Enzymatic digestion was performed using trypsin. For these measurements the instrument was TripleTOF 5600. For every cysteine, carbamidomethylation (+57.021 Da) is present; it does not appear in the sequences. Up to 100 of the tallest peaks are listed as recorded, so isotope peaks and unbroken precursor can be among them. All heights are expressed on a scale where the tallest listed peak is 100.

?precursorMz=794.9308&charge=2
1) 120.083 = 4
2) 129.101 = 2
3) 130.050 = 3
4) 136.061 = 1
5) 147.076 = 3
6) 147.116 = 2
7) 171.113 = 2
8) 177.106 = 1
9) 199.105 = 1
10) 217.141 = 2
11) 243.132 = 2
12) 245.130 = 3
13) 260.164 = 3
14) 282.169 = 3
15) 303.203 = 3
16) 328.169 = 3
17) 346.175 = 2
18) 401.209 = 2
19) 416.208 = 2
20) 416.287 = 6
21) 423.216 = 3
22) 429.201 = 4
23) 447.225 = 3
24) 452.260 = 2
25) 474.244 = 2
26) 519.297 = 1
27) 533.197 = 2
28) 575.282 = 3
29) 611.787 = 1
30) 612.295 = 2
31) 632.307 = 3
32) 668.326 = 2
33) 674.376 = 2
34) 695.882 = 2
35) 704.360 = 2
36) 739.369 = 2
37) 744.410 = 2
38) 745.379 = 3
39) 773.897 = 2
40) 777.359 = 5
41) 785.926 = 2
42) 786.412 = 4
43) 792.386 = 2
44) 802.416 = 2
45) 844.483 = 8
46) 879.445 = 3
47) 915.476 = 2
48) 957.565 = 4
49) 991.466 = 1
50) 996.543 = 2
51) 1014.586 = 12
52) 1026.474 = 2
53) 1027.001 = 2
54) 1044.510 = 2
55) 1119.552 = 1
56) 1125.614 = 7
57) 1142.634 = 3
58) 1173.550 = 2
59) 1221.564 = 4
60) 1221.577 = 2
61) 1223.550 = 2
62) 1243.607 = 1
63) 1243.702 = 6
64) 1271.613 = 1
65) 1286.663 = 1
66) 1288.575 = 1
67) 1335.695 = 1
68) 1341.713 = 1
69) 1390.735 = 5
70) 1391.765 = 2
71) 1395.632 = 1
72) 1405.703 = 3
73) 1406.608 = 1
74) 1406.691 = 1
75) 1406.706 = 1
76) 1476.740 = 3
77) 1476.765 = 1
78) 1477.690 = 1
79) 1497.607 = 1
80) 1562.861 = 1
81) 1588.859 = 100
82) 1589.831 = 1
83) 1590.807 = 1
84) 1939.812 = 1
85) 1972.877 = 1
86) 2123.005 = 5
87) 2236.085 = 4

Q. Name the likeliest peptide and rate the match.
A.
#1 TPFTQGLGLEELGVK - very strong, 99%

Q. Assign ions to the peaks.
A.
120.083: immonium F
129.101: y1-H2O+
147.116: y1+
171.113: a2+
199.105: b2+
303.203: y3+
328.169: b3-H2O+
346.175: b3+
416.287: y4+
429.201: GLEE internal
447.225: b4+
575.282: b5+
632.307: b6+
674.376: y6+
695.882: y13++
744.410: y14++
745.379: b7+
785.926: parent-H2O++
786.412: parent-NH3++
802.416: b8+
844.483: y8+
915.476: b9+
957.565: y9+
1014.586: y10+
1125.614: y11-NH3+
1142.634: y11+
1243.702: y12+
1286.663: b12+
1390.735: y13+
1588.859: parent+

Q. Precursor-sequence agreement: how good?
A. -2.4 ppm, based on a calculated m/z of 794.9327.